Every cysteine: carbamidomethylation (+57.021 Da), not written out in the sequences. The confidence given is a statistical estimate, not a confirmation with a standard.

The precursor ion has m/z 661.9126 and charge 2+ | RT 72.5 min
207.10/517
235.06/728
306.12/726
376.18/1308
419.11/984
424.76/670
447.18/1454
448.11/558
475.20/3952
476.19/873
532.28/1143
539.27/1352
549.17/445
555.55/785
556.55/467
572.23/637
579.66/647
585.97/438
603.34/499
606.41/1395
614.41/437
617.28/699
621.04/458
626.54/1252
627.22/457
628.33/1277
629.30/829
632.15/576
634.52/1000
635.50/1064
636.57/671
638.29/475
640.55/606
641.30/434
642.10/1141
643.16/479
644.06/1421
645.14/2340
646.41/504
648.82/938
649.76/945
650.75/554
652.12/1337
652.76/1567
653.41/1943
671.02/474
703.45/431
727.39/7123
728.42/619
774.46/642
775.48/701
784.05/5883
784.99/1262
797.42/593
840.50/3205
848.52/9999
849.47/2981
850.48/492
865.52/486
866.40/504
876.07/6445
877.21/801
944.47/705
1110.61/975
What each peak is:
539.27: y5
848.52: y8 +PVL
424.76: y8²⁺
1110.61: y10 +YV
376.18: b3 +LVY
475.20: b4 +V
572.23: b5 +P
447.18: a4
652.76: precursor-H2O²⁺
476.19: b4 isotope
849.47: y8 isotope
Proposed peptides:
- LVYVPVLPGLPR, 99%
PTMs: none
Elemental formula: C65H107N15O14
Monoisotopic mass: 1321.8122 Da
Mass error: -1.2 ppm
Share of listed intensity explained: 30%
Bond coverage: 5 of 11
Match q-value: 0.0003
Neutral mass: 1321.811 Da
Residues whose order the peaks leave open: L1-V2, V6-L7, P8-R12

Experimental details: Digestion was done with trypsin. Spectra were acquired by CID fragmentation. Fragment masses are of low resolution, good to about 0.5 m/z.